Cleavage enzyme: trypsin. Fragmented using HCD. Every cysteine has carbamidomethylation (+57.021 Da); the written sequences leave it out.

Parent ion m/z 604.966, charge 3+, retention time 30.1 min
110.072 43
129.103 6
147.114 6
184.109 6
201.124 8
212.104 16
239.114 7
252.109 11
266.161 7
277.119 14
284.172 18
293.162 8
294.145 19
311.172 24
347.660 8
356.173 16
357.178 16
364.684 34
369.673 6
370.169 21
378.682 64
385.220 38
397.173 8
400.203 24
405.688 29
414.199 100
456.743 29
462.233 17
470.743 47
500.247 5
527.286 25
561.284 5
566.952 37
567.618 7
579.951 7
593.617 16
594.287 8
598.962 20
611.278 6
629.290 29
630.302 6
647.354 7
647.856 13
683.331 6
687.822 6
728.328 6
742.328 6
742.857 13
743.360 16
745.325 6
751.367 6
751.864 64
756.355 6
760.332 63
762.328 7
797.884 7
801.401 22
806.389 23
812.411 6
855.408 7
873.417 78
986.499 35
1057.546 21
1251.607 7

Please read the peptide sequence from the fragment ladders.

Given a precursor m/z of 604.966 and a charge of 3+, the neutral mass equals 1811.876 Da.

y ladder (C-terminus first), start = water + proton (19.018):
y1 147.114: +128.096 = K
y2 284.172: +137.058 = H
y3 385.220: +101.048 = T
y4 500.247: +115.027 = D
y5 629.290: +129.043 = a gap consistent with E
y6 760.332: +131.042 = M
y7 873.417: +113.085 = L/I
y8 986.499: +113.082 = L/I
y9 1057.546: +71.047 = A
y11 1251.607: +194.061 = possibly G + H
MH+ exceeds the last y ion by 561.28, corresponding to a gap (residues unknown)

The b ions, taken from the N-terminus, build up from a proton (1.007):
b2 212.104: +211.097 = possibly N + P
b3 311.172: +99.068 = V
b ion 756.355: +445.183 = a gap (residues unknown)

The complement of y 1251.607 lies 251.11 from b 311.172: possibly H + N

Putting the steps together: {211.097}V{251.11}{194.061}ALLM{129.043}DTHK. This is not a full sequence. L = Leu or Ile.

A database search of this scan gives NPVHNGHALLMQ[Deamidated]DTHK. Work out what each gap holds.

211.097: NP, 211.096 by calculation
251.11: HN, 251.102 by calculation
194.061: GH, 194.080 by calculation
129.043: Q[Deamidated], 129.043 by calculation
The whole peptide comes to 1811.874 Da, against 1811.876 measured.

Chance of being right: 99%
Peak labels: 110.072 (immonium H); 129.103 (y_1-H2O); 147.114 (y_1); 184.109 (a_2); 212.104 (b_2); 239.114 (TH internal); 252.109 (HN internal); 266.161 (y_2-H2O); 284.172 (y_2); 293.162 (b_3-H2O); 294.145 (b_3-NH3); 311.172 (b_3); 369.673 (b_7-H2O++); 370.169 (b_7-NH3++); 378.682 (b_7++); 385.220 (y_3); 405.688 (b_8-NH3++); 414.199 (b_8++); 462.233 (b_9-NH3++); 470.743 (b_9++); 500.247 (y_4); 527.286 (b_10++); 566.952 (y_15+++); 598.962 (precursor-H2O+++); 611.278 (y_5-H2O); 629.290 (y_5); 683.331 (y_12++); 742.328 (y_6-H2O); 742.857 (y_13-H2O++); 743.360 (y_13-H2O++ M+1); 751.864 (y_13++); 756.355 (b_7); 760.332 (y_6); 801.401 (y_14++); 855.408 (y_7-H2O); 873.417 (y_7); 986.499 (y_8); 1057.546 (y_9); 1251.607 (y_11)